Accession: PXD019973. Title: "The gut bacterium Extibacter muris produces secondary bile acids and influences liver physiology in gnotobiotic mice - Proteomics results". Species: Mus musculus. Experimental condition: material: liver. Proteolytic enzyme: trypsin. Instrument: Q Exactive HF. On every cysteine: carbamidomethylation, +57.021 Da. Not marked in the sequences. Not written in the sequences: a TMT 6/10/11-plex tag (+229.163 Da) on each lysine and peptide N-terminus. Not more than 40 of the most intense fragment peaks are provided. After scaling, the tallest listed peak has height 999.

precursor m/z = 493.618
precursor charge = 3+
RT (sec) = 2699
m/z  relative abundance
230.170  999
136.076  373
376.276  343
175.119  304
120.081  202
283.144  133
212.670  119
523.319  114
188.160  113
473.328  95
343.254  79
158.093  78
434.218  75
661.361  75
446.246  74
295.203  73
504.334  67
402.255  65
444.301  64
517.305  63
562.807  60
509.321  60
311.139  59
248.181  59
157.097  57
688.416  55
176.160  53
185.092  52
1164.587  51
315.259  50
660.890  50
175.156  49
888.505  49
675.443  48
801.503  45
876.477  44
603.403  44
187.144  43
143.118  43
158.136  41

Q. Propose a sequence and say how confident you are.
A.
1) TDKLEVCR, probability 0.95

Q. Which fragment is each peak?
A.
* 158.093 = y1-17
* 175.119 = y1
* 230.170 = whole tag
* 402.255 = b3(2+)
* 434.218 = y3
* 446.246 = b2
* 517.305 = y6(2+)
* 523.319 = b5(2+)

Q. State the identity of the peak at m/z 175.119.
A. m/z 175.119 represents y1, namely the last residue (R), charge 1+.

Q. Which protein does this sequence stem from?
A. Muscleblind-like protein 2 (Mbnl2, Q8C181), residues 176 to 183.